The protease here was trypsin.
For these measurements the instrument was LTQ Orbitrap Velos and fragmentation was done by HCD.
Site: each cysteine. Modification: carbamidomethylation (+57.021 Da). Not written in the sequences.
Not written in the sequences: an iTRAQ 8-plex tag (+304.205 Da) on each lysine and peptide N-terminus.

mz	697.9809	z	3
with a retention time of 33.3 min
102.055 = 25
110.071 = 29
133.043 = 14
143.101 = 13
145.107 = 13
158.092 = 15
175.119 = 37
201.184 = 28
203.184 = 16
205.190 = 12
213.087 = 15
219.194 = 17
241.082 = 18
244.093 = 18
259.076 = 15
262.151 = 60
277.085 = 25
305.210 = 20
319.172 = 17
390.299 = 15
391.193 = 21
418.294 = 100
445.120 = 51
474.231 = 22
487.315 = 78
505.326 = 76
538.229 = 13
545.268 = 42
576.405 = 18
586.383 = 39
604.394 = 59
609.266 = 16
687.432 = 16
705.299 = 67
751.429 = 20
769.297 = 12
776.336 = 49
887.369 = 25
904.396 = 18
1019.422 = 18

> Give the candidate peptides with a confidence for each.
LSVM[Oxidation]EEDQACAM[Oxidation]ESR, secure

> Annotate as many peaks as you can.
102.055 [E immonium], 133.043 [C(cam) immonium], 158.092 [y1-17], 175.119 [y1], 244.093 [internal DQ], 259.076 [internal M[Oxidation]E-18], 262.151 [y2], 277.085 [internal M[Oxidation]E], 305.210 [whole tag], 390.299 [a1], 391.193 [y3], 418.294 [b1], 474.231 [y4-64], 487.315 [b2-18], 505.326 [b2], 538.229 [y4], 545.268 [y5-64], 576.405 [a3], 586.383 [b3-18], 604.394 [b3], 609.266 [y5], 687.432 [b4-64], 705.299 [y6-64], 751.429 [b4], 769.297 [y6], 776.336 [y7-64], 904.396 [y8-64], 1019.422 [y9-64]

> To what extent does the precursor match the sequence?
m/z (calc) = 697.9815; error = -0.8 ppm.